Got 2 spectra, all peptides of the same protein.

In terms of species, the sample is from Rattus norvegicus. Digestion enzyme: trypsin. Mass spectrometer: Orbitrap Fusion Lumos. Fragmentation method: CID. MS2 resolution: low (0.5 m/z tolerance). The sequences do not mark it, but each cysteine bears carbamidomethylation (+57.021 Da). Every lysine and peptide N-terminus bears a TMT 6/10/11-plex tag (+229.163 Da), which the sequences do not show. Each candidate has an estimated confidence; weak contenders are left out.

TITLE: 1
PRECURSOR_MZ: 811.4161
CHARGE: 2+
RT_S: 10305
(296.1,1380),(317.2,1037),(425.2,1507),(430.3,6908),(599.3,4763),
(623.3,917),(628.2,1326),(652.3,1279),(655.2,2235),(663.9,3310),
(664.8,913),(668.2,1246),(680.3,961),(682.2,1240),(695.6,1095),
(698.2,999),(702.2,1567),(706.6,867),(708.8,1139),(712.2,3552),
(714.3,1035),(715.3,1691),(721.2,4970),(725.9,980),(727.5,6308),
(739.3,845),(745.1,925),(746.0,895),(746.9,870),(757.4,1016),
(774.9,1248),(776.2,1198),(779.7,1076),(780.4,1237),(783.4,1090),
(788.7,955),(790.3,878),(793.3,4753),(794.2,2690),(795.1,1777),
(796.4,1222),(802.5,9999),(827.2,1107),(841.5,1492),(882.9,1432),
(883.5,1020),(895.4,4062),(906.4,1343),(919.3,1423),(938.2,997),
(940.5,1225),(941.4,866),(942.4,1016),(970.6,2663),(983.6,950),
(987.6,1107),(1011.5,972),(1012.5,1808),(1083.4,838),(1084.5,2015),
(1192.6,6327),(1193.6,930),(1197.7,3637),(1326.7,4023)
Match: SIPTVNENLENY, almost certain, 99%
Assignments:
precursor-H2O²⁺ 802.5
b2 430.3
y10 1192.6
b5 727.5
y7 895.4
b10 1326.7
b9 1197.7
b7 970.6
b8 1084.5
y3 425.2
b6 841.5
y2 296.1
y5 652.3
b1 317.2
y10 M+1 1193.6

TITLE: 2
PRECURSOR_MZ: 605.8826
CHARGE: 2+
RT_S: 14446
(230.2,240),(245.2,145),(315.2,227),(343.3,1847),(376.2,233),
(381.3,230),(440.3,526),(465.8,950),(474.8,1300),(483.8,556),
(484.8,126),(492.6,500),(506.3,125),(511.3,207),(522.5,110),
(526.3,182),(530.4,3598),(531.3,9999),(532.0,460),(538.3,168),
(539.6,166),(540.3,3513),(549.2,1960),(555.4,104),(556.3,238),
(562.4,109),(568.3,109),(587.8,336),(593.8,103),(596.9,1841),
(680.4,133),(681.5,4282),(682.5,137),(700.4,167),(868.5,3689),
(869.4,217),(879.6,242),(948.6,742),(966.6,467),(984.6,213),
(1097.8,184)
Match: LPAGLPTSLL, almost certain, 99%
Assignments:
b5 681.5
y9 868.5
y5 530.4
a4 540.3
b1 343.3
precursor-H2O²⁺ 596.9
b8-H2O 948.6
b2 440.3
b8 966.6
b7 879.6
a1 315.2
y9 M+1 869.4
b3 511.3
y2 245.2
b4 568.3

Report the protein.
Lumican (Lum, P51886).

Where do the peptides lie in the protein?
LPAGLPTSLL (199-208), SIPTVNENLENY (268-279).

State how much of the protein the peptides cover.
22 of its 338 residues (7%).